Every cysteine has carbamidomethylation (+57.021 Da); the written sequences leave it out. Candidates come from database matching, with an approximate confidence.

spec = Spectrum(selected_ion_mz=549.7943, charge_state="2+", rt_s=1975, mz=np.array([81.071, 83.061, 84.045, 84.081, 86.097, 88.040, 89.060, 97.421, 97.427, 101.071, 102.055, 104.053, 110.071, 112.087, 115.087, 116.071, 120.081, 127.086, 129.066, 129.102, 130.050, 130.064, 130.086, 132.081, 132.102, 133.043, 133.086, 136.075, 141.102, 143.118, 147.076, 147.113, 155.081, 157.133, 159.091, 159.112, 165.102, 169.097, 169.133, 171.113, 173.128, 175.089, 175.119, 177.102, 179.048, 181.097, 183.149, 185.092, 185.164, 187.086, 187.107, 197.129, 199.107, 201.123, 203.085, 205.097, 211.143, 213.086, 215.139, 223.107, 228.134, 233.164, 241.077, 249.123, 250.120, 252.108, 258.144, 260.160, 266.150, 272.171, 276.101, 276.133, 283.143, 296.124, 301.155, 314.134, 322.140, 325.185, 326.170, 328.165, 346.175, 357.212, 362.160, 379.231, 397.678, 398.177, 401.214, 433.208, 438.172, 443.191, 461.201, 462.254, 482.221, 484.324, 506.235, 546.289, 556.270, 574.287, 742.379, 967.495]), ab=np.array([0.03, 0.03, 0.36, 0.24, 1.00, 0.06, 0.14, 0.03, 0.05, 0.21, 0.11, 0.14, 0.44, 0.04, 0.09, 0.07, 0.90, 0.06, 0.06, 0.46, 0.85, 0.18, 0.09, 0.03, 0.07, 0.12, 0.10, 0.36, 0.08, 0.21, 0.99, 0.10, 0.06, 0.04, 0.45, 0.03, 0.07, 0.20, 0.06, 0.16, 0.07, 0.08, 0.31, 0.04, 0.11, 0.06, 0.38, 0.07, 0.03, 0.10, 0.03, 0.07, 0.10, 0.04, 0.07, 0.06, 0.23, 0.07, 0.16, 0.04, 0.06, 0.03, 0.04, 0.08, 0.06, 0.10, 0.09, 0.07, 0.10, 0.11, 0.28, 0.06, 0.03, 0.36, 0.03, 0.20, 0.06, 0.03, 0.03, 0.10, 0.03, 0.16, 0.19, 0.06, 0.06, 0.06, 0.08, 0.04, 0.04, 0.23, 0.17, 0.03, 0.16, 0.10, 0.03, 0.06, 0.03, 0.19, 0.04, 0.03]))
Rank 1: DPTFIPAPIQ
Match probability: 99%
Modified residues: none
Chemical formula: C52H79N11O15
Monoisotopic mass: 1097.5757 Da
Error: -1.5 ppm
Intensity explained: 44%
Bond coverage: 7 of 9
Taxon: Homo sapiens
Observed mass: 1097.574 Da
Specificity: one end was not made by the enzyme
Order taken from the database: D1-P2, P6-A7
Identified fragments: imm(Q-NH3) 84.045, imm(L/I) 86.097, a1 88.040, imm(Q) 101.071, imm(F) 120.081, y1-H2O 129.066, y1-NH3 130.050, y1 147.076, a2 185.092, b2 213.086, y2 260.160, int PAP 266.150, b3-H2O 296.124, b3 314.134, int PTF-H2O 328.165, int PTF 346.175, y3 357.212, int IPAP 379.231, a4 433.208, b4-H2O 443.191, b4 461.201, a5 546.289, b5-H2O 556.270, b5 574.287, b7 742.379

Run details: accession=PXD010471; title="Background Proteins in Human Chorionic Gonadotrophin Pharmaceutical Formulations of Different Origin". Species: Homo sapiens. Proteins were digested with trypsin. Instrument: Q Exactive, HCD.